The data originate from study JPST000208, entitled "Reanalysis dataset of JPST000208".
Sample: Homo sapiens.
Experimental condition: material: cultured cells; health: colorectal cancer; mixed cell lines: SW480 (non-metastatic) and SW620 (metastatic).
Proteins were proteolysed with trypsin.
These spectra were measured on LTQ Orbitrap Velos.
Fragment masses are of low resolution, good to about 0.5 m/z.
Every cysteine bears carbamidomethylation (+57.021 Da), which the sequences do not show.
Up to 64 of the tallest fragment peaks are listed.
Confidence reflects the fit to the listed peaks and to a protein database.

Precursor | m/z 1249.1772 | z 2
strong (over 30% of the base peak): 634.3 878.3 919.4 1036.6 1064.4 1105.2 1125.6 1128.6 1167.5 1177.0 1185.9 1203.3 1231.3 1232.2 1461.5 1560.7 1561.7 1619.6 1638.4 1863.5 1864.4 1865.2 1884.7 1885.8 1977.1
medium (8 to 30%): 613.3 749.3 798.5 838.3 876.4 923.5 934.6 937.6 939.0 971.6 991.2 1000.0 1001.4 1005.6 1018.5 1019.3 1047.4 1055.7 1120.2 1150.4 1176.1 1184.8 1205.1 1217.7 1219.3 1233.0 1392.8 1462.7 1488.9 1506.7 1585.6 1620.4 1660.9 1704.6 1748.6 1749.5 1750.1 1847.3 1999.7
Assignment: IQKENPKVVNEINIEDLCLTK
Match confidence: 99%
Modifications: only the fixed ones
Elemental formula: C108H185N29O36S
Calculated monoisotopic mass: 2496.3258 Da
Error: +5.6 ppm
Share of listed intensity explained: 52%
Protein's organism: Homo sapiens
Residues whose order the peaks leave open: I1-Q2, P6-K7, E11-I12, C18-L19
Fragment assignments:
613.3 → b5
634.3 → y5
749.3 → y6
838.3 → b7
878.3 → y7
919.4 → b8-H2O
937.6 → b8
991.2 → y8
1000.0 → y17++
1018.5 → b9-H2O
1019.3 → b9-NH3
1036.6 → b9
1064.4 → y18++
1105.2 → y9
1125.6 → b19++
1128.6 → y19++
1150.4 → b10
1176.1 → b20++
1392.8 → b12
1461.5 → y12
1506.7 → b13
1560.7 → y13
1561.7 → y13 M+1
1619.6 → b14
1620.4 → b14 M+1
1748.6 → b15
1749.5 → b15 M+1
1884.7 → y16
1885.8 → y16 M+1
1977.1 → b17